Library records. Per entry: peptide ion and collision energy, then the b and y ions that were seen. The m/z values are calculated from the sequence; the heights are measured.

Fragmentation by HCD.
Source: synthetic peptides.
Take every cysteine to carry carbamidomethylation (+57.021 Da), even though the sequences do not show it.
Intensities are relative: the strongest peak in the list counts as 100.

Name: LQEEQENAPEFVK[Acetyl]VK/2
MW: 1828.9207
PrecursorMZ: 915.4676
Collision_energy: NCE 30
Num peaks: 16
147.113 9 y1
242.150 51 b2
246.181 7 y2
371.193 30 b3
416.287 46 y3
500.235 10 b4
515.355 9 y4
662.424 8 y5
757.336 9 b6
888.519 100 y7
959.556 26 y8
1073.599 33 y9
1202.642 27 y10
1330.700 21 y11
1459.743 20 y12
1588.785 19 y13

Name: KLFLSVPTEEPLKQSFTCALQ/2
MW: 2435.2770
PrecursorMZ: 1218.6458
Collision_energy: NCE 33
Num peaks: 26
147.076 13 y1
242.186 8 b2
260.160 13 y2
331.198 3 y3
389.255 18 b3
491.228 8 y4
502.339 26 b4
589.371 20 b5
592.276 5 y5
688.439 100 b6
739.344 1 y6
785.492 2 b7
805.961 1 b14(2+)
826.376 2 y7
849.477 1 b15(2+)
886.540 2 b8
954.435 2 y8
973.535 1 b17(2+)
1015.582 6 b9
1053.551 2 b18(2+)
1082.530 6 y9
1089.069 4 b19(2+)
1144.625 10 b10
1145.611 10 b20(2+)
1292.667 9 y11
1354.762 2 b12

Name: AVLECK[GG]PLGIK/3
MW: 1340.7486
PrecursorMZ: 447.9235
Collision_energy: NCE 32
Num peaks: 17
147.113 36 y1
171.113 34 b2
260.197 10 y2
264.181 7 y5(2+)
284.197 5 b3
317.218 38 y3
385.250 4 y6(2+)
430.302 12 y4
465.265 20 y7(2+)
513.276 2 b8(2+)
527.355 100 y5
586.329 12 y9(2+)
769.493 17 y6
912.461 7 b7
929.524 31 y7
1025.545 4 b8
1058.566 12 y8

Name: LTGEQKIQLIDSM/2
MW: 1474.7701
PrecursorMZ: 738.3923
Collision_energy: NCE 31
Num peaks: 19
150.058 79 y1
215.139 59 b2
237.090 100 y2
272.160 6 b3
352.117 24 y3
401.203 14 b4
449.753 32 b8(2+)
465.201 9 y4
506.295 29 b9(2+)
529.262 15 b5
657.357 25 b6
770.441 48 b7
898.499 74 b8
947.523 7 y8
1011.583 87 b9
1075.582 7 y9
1124.667 35 b10
1239.694 16 b11
1261.646 18 y11

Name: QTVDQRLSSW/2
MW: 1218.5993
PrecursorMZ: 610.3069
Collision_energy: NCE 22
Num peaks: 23
205.097 77 y1
230.114 35 b2
292.129 100 y2
329.182 7 b3
379.161 21 y3
421.230 2 b7(2+)
444.209 11 b4
446.220 5 y7(2+)
464.746 8 b8(2+)
492.245 9 y4
495.754 11 y8(2+)
508.262 17 b9(2+)
546.278 3 y9(2+)
572.267 2 b5
648.346 32 y5
728.369 2 b6
776.405 36 y6
841.453 10 b7
891.432 67 y7
928.485 25 b8
990.500 67 y8
1015.517 15 b9
1091.548 10 y9

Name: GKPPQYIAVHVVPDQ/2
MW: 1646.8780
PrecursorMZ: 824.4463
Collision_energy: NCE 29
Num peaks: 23
147.076 16 y1
186.124 6 b2
262.103 13 y2
283.176 3 b3
359.156 100 y3
458.225 13 y4
546.303 9 b10(2+)
595.838 8 b11(2+)
645.372 4 b12(2+)
671.351 2 b6
683.362 1 y12(2+)
694.352 3 y6
731.888 25 y13(2+)
751.412 2 b14(2+)
784.435 2 b7
864.457 1 y8
954.541 4 b9
977.541 1 y9
1091.600 3 b10
1190.668 7 b11
1289.736 20 b12
1365.716 3 y12
1462.769 2 y13

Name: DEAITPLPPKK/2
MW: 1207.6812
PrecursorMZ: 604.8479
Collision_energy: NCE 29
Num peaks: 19
147.113 6 y1
245.077 60 b2
316.114 100 b3
340.229 4 y6(2+)
372.261 3 y3
390.753 10 y7(2+)
429.198 21 b4
447.295 2 y8(2+)
469.313 63 y4
482.813 11 y9(2+)
530.246 16 b5
547.334 4 y10(2+)
582.397 4 y5
627.298 3 b6
679.450 73 y6
740.383 3 b7
780.498 96 y7
893.582 29 y8
964.619 27 y9

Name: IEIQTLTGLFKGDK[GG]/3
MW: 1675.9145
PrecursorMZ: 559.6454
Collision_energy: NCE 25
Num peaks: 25
243.134 100 b2
261.156 17 y1
356.218 15 b3
411.229 5 y6(2+)
433.204 6 y3
439.740 7 y7(2+)
484.277 7 b4
490.264 13 y8(2+)
546.806 6 y9(2+)
561.299 13 y4
585.324 13 b5
597.330 22 y10(2+)
661.359 41 y11(2+)
698.408 6 b6
708.367 33 y5
708.890 22 b13(2+)
717.901 90 y12(2+)
782.422 51 y13(2+)
821.452 11 y6
856.477 5 b8
878.473 31 y7
969.562 2 b9
979.521 33 y8
1092.605 6 y9
1193.652 11 y10

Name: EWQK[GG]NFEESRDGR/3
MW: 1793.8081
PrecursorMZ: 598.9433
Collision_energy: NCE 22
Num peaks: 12
232.140 17 y2
295.654 6 y5(2+)
316.129 11 b2
360.175 8 y6(2+)
424.696 9 y7(2+)
444.188 5 b3
498.231 23 y8(2+)
555.252 90 y9(2+)
676.321 74 y10(2+)
740.350 100 y11(2+)
782.345 20 b11(2+)
833.390 4 y12(2+)

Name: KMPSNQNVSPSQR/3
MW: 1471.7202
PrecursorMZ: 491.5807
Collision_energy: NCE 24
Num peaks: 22
175.119 2 y1
244.135 19 y4(2+)
260.143 12 b2
279.639 1 b5(2+)
287.651 11 y5(2+)
343.668 3 b6(2+)
357.195 1 b3
390.210 5 y3
400.690 22 b7(2+)
444.228 2 b4
450.224 19 b8(2+)
487.262 96 y4
493.740 14 b9(2+)
558.270 4 b5
574.294 100 y5
607.300 10 y11(2+)
673.363 15 y6
686.329 10 b6
787.406 8 y7
800.372 29 b7
899.440 7 b8
986.472 3 b9

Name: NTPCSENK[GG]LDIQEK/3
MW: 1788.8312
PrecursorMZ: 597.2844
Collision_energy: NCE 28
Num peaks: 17
147.113 3 y1
216.098 15 b2
276.155 4 y2
404.214 5 y3
494.277 3 y7(2+)
517.298 7 y4
551.299 2 y8(2+)
632.325 19 y5
659.336 3 y10(2+)
739.351 6 y11(2+)
745.409 15 y6
787.878 100 y12(2+)
838.401 3 y13(2+)
987.547 2 y7
1101.590 1 y8
1317.664 5 y10
1477.695 1 y11

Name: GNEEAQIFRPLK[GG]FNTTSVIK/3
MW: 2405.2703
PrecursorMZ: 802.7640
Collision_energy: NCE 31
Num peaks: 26
147.113 15 y1
172.072 44 b2
260.197 18 y2
301.114 28 b3
359.265 5 y3
430.157 11 b4
446.297 6 y4
501.194 9 b5
547.345 4 y5
576.325 3 y9(2+)
629.253 6 b6
648.393 6 y6
681.393 10 y11(2+)
742.337 5 b7
749.394 2 b12(2+)
759.444 35 y12(2+)
762.436 9 y7
832.978 97 y13(2+)
889.520 82 y14(2+)
909.504 16 y8
953.549 81 y15(2+)
989.068 100 y16(2+)
1053.589 54 y17(2+)
1118.110 19 y18(2+)
1151.642 4 y9
1361.779 6 y11

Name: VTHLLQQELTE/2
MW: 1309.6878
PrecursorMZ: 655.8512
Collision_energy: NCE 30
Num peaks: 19
148.060 35 y1
201.123 7 b2
249.108 100 y2
338.182 20 b3
346.708 1 b6(2+)
362.192 6 y3
410.737 8 b7(2+)
451.266 26 b4
475.259 30 b8(2+)
491.235 2 y4
531.801 5 b9(2+)
564.350 24 b5
582.325 22 b10(2+)
619.293 3 y5
692.409 22 b6
820.468 20 b7
949.510 63 b8
1062.594 25 b9
1163.642 4 b10

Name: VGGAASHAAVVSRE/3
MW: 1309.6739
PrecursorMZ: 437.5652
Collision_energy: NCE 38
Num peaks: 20
148.060 3 y1
157.097 20 b2
214.119 7 b3
304.162 4 y2
391.194 14 y3
434.735 32 y8(2+)
478.251 10 y9(2+)
490.262 24 y4
513.770 5 y10(2+)
549.289 3 y11(2+)
577.799 4 y12(2+)
589.330 25 y5
606.310 15 y13(2+)
660.367 76 y6
722.358 5 b9
731.405 100 y7
821.426 2 b10
868.464 27 y8
955.496 20 y9
1026.533 4 y10